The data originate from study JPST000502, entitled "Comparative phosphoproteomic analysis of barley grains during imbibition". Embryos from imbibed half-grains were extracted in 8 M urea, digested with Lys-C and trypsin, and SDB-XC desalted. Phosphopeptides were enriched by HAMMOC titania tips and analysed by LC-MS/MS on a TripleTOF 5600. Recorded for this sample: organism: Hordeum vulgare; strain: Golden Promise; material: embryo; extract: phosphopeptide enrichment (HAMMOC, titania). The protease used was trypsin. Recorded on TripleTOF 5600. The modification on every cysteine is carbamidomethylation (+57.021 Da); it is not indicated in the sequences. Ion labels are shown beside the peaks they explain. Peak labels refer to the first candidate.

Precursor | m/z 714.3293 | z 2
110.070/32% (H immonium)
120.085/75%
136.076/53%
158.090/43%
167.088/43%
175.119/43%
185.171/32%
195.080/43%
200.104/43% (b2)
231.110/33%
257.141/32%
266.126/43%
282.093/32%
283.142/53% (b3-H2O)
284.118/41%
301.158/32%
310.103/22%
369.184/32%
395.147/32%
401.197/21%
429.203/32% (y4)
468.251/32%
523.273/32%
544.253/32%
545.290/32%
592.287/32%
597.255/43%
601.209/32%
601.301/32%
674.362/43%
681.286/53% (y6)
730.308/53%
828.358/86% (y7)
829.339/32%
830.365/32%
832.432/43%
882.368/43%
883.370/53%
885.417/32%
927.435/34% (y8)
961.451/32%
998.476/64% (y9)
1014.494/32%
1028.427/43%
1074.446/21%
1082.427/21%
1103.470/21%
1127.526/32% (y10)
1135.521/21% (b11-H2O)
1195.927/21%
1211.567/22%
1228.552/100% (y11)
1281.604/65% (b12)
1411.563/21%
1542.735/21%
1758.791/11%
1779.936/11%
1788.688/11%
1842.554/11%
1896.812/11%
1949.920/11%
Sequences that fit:
#1 AQTEAVFHDGPQQ [99%]
Modified residues: none; Elemental formula: C61H90N18O22; Precursor error: -2.6 ppm; Explained intensity: 28%; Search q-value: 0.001; Termini: one end was not made by the enzyme